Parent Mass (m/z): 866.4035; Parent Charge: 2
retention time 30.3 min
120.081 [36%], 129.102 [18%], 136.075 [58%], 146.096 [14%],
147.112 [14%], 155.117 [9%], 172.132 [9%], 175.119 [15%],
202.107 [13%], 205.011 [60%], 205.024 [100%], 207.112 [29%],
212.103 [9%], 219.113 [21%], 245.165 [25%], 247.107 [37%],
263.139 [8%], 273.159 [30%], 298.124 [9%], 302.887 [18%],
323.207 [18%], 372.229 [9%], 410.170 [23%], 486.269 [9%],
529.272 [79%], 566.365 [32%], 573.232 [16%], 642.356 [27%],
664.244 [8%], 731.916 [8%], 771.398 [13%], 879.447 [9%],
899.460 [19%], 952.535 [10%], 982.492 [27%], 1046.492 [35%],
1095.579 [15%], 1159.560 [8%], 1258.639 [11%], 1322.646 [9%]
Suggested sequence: [+42.0106]-GFYYLM[+15.9949]QELPQER (85%)
Molecular formula: C79H114N18O24S | Monoisotopic mass: 1730.7974 Da | Explained intensity: 48% | Cleavages seen: 9 of 12 | Observed mass: 1730.792 Da | Order not fixed by the main ion series: G1-F2, P10-E12
Annotated peaks: 120.081 -> F immonium, 136.075 -> Y immonium, 175.119 -> y1, 219.113 -> a2, 247.107 -> b2, 410.170 -> b3, 529.272 -> y4, 573.232 -> b4, 642.356 -> y5, 771.398 -> y6, 899.460 -> y7, 982.492 -> y8-CH4SO, 1046.492 -> y8, 1095.579 -> y9-CH4SO, 1258.639 -> y10-CH4SO, 1322.646 -> y10

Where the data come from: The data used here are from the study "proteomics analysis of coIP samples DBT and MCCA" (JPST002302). The sample under study is from Mus musculus. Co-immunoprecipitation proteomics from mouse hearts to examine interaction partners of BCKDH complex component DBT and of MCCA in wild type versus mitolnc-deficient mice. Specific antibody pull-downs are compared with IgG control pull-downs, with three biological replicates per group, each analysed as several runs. The sample was digested using trypsin. Precursors were fragmented using HCD; instrument: Q Exactive.